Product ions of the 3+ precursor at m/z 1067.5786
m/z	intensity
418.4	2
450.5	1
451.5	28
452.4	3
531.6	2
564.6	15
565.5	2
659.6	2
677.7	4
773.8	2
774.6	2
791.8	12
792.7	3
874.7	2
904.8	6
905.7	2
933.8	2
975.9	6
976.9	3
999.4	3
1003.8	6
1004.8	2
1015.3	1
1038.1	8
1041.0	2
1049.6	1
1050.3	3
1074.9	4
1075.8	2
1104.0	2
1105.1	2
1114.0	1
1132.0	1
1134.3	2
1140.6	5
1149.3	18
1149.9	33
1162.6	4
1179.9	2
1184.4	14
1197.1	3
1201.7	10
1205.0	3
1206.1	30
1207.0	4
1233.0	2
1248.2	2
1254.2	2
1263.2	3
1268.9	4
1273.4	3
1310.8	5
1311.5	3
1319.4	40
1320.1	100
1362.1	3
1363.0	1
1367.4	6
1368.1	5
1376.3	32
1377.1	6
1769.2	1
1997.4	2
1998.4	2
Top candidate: [+304.2071]-IIQNTEAGTEDYEDLTQALNLIK[+304.2071] (prob. 99%)
Protein match: Rho guanine nucleotide exchange factor 18 (ARHGEF18, Q6ZSZ5)
Residues: 613-635
Residues the ladder does not order: Q3-T5, G8-T9, E10-L15
Peak identities:
418.4  b1
451.5  y1
452.4  y1 isotope
531.6  b2
564.6  y2
565.5  y2 isotope
677.7  y3
791.8  y4
792.7  y4 isotope
874.7  b5
904.8  y5
905.7  y5 isotope
975.9  y6
976.9  y6 isotope
999.4  b15 2+
1003.8  b6
1004.8  b6 isotope
1074.9  b7
1075.8  b7 isotope
1104.0  y7
1149.3  b18 2+
1205.0  y8
1206.1  b19 2+
1233.0  b9
1319.4  b21 2+

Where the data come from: The sample material stems from Homo sapiens. Human cancer cells treated with alkynylated stereoprobes; labelled proteins enriched and analysed by multiplexed chemoproteomic LC-MS/MS on Orbitrap Fusion/Eclipse. Recorded for this sample: strain: Ramos; material: cells. Protein digestion was performed with trypsin. Fragmented using CID. Low-resolution MS/MS; allow 0.5 m/z on fragment masses.